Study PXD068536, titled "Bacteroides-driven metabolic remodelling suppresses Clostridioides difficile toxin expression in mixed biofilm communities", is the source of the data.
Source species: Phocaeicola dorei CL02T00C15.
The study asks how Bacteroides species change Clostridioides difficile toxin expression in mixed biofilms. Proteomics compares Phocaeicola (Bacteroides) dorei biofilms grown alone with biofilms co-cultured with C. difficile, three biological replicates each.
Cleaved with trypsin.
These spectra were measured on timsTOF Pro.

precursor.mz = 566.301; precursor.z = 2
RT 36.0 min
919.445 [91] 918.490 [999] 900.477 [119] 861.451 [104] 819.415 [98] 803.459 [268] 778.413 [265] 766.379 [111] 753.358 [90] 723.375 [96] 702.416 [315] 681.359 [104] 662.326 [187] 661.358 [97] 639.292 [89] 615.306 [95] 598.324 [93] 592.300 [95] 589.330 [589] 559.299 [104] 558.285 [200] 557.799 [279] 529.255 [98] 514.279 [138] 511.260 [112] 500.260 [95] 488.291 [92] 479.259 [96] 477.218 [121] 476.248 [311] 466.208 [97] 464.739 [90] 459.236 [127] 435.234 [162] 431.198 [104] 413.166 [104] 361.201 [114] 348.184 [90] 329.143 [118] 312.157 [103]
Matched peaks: y4 (476.248), y5 (589.330), y6 (702.416), y7 (803.459), y8 (918.490), b3 (329.143), y8-H2O (900.477), b4-NH3 (413.166), parent-NH3++ (557.799)
Best match: NVDTIIETAR 99%
Modifications: none | Chemical formula: C47H82N14O18 | Bond coverage: 5 of 9 | Source protein: Peptidase S41 (CE91St7_02550, A0AA37KDT2) | Location: 325-334 | Species: Phocaeicola dorei | Precursor neutral mass: 1130.587 Da | Stretches of unproven order: N1-V2, E7-R10